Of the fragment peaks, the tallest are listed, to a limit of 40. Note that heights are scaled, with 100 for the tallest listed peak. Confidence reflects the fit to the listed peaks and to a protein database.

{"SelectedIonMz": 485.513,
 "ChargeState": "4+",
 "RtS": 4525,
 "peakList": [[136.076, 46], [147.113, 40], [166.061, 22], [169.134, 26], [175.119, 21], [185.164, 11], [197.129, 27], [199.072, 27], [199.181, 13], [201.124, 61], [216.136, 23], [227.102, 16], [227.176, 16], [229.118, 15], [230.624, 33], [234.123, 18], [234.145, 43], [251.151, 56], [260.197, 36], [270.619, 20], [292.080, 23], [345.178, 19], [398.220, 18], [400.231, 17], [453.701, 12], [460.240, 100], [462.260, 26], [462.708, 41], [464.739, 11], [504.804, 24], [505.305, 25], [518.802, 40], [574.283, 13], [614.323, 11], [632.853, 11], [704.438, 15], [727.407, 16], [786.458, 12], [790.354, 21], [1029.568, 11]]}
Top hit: IHFNSKPVIIDTNPESK, probability 0.99
Mods: none | Backbone bonds with an ion: 10 of 16 | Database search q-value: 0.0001 | From protein: ATP-dependent RNA helicase MAK5 (MAK5, P38112) | Protein positions: 418-434 | Residues whose order the peaks leave open: I1-H2, N4-V8, P14-E15
Annotation: 147.113 y1 | 169.134 internal PV-28 | 197.129 internal PV | 199.181 internal II-28 | 201.124 internal ID-28 | 216.136 y2-18 | 227.102 internal PE | 227.176 internal II | 229.118 internal ID | 230.624 y4^2+ | 234.145 y2 | 251.151 b2 | 345.178 y3-18 | 398.220 b3 | 460.240 y4 | 462.260 b8^2+ | 518.802 b9^2+ | 574.283 y5 | 632.853 b11^2+ | 790.354 y7

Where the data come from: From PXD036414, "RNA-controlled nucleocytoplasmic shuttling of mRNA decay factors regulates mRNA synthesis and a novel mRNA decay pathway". Source species: Saccharomyces cerevisiae. Conditions of this sample: treatment: anti-FLAG pull-down (bait Xrn1-FLAG); extract: SDS-PAGE in-gel tryptic digest. Cleavage enzyme: trypsin. Measured on Q Exactive (HCD).